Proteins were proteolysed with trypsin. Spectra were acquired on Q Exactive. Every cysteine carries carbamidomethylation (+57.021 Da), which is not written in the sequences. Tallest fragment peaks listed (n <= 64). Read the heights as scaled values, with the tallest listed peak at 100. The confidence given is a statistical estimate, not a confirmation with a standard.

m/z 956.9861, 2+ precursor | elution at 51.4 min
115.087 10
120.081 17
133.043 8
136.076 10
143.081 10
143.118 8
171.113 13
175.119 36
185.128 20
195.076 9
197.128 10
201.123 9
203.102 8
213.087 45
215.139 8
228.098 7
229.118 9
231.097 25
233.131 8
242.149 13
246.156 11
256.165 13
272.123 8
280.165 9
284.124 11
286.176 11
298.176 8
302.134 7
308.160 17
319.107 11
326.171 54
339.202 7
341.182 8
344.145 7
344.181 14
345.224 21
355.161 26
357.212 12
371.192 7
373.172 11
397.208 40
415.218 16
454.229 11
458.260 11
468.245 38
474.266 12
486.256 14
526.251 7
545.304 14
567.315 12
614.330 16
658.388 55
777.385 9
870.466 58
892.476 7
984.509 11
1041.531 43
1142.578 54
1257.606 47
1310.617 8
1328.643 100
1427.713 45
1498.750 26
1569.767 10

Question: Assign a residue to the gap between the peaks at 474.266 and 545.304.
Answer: Here the gap is 71.038, a match for alanine (A) with its residue mass of 71.037.

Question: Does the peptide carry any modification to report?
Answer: Modifications to report: none.

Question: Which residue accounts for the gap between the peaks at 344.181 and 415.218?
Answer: The two peaks differ by 71.037; this matches alanine (A), residue mass 71.037.

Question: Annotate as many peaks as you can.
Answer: 115.087 (internal-AA-CO); 143.081 (internal-AA); 143.118 (internal-AV-CO); 171.113 (internal-AV); 175.119 (y1); 185.128 (internal-IA); 197.128 (internal-TI-H2O); 201.123 (internal-DL-CO); 203.102 (a2); 213.087 (b2-H2O); 215.139 (internal-TI); 229.118 (internal-DL); 231.097 (b2); 242.149 (internal-AAV); 246.156 (y2); 256.165 (internal-IAA); 286.176 (internal-TIA); 326.171 (b3-H2O); 344.181 (b3); 345.224 (y3); 357.212 (internal-TIAA); 371.192 (internal-AEVA); 397.208 (b4-H2O); 415.218 (b4); 458.260 (a5); 468.245 (b5-H2O); 474.266 (y4); 486.256 (b5); 526.251 (internal-PDLAE); 545.304 (y5); 567.315 (b6-H2O); 658.388 (y6); 870.466 (y8); 984.509 (y9); 1041.531 (y10); 1142.578 (y11); 1257.606 (y12); 1328.643 (y13); 1427.713 (y14); 1498.750 (y15)

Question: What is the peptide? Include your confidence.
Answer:
1. ETIAAVADTGNPDLAEVAR | 99%

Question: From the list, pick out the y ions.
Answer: y1, y2, y3, y4, y5, y6, y8, y9, y10, y11, y12, y13, y14 and y15.

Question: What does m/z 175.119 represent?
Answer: The ion y1 accounts for m/z 175.119: the last residue (R), charge 1+.

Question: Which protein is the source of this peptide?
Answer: Two component transcriptional regulator, LuxR family (Synpcc7942_1860, Q31M29), residues 130 to 148.